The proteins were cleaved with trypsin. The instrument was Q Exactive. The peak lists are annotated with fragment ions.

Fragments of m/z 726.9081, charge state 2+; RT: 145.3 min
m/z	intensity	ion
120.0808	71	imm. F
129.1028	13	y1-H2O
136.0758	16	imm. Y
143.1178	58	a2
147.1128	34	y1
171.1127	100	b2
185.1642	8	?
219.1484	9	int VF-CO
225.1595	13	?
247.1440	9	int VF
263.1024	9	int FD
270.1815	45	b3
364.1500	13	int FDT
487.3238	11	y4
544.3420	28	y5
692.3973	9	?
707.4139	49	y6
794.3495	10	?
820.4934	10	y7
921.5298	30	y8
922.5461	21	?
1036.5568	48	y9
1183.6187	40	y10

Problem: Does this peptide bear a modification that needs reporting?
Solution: None to report.

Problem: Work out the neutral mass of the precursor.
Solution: The value is 1451.802 Da, the product of (m/z − 1.00728) and 2.

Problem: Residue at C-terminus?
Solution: That is lysine (K).

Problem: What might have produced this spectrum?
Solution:
- GLVFDTLYGNLLK - 99%